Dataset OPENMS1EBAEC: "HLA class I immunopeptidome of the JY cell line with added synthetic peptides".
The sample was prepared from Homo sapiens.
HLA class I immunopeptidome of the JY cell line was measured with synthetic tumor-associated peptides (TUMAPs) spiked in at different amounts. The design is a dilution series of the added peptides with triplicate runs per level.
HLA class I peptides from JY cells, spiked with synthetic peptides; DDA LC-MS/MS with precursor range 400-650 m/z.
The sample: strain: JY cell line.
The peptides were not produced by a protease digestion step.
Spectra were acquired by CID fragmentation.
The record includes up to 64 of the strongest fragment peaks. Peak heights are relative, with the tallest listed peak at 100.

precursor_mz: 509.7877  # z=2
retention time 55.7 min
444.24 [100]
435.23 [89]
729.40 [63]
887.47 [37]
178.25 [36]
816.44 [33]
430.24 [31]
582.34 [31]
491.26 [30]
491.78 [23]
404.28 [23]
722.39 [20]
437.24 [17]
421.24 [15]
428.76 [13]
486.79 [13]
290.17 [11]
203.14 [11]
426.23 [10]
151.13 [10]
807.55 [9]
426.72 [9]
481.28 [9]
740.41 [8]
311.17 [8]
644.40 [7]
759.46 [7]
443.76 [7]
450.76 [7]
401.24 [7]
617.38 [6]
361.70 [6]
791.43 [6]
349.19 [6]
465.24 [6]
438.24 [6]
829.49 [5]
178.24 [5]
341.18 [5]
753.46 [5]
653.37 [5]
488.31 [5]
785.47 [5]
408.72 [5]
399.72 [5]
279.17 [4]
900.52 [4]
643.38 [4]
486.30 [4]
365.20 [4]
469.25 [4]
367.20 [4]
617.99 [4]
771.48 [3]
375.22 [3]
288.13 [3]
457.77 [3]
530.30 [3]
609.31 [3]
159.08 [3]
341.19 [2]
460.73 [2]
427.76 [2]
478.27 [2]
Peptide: SPRQLFSAL [99%]
Modified residues: none | Elemental formula: C46H75N13O13 | Intensity explained: 49% | Cleavages seen: 6 of 8 | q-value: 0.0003 | Protein match: Alpha-mannosidase 2C1 (MAN2C1, Q9NTJ4) | Organism: Homo sapiens | Measured neutral mass: 1017.561 Da | Stretches of unproven order: S1-R3
Peak annotations: 159.08 internal-SA, 203.14 y(2)+, 290.17 y(3)+, 341.19 b(3)+, 365.20 b(6)++, 399.72 b(7)-H2O++, 408.72 b(7)++, 435.23 b(8)-H2O++, 437.24 y(4)+, 444.24 b(8)++, 469.25 b(4)+, 582.34 b(5)+, 729.40 b(6)+, 816.44 b(7)+, 887.47 b(8)+
Likely interfering peptide: ILM(ox)GVLKEV, charge 2, m/z 509.30; its peaks: 375.22 y(3)+, 488.31 y(4)+, 530.30 b(5)+, 643.38 b(6)+, 644.40 y(6)+, 771.48 b(7)+, 791.43 y(7)+, 900.52 b(8)+